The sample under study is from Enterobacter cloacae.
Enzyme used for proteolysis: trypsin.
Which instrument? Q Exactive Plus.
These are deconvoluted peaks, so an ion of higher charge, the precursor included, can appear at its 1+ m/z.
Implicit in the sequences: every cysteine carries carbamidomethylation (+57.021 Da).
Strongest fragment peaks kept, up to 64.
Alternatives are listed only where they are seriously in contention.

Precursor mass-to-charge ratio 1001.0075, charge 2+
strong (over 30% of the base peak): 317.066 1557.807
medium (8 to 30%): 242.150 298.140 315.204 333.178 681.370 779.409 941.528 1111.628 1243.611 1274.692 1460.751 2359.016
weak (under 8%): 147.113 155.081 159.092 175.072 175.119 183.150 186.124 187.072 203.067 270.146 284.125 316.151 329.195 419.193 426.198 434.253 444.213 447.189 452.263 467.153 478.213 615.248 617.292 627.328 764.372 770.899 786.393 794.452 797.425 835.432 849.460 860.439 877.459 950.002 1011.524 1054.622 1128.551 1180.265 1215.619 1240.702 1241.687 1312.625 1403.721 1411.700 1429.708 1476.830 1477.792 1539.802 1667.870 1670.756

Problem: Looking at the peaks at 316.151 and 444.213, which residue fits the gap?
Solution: The residue matching the gap of 128.062 is glutamine (Q), residue mass 128.059.

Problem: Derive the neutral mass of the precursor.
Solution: In daltons, 2000.000, from (m/z − 1.00728) × 2.

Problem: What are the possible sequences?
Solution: DSLQPGEYGLFLGTAHPAK - high, 99%

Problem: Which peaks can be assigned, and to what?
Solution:
147.113: y1
155.081: internal PG
175.072: a2
187.072: internal GE
203.067: b2
242.150: internal LQ
284.125: internal PGE
298.140: b3-H2O
315.204: y3
316.151: b3
426.198: b4-H2O
434.253: y4-H2O
444.213: b4
447.189: internal PGEY
452.263: y4
617.292: internal PGEYGL
681.370: y7
770.899: y15-NH3++
779.409: y15++
794.452: y8
941.528: y9
1111.628: y11
1274.692: y12
1460.751: y14
1539.802: y15-H2O
1557.807: y15
1667.870: y16-H2O

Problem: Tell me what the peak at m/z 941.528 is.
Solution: The ion at m/z 941.528 is y9, corresponding to the last 9 residues (FLGTAHPAK), charge 1+.

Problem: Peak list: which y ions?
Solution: y1, y3, y4, y7, y8, y9, y11, y12, y14 and y15.

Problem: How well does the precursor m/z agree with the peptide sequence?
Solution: From the calculated m/z, 1001.0074, an error of +0.1 ppm follows.

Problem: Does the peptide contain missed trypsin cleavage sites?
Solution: The peptide contains none.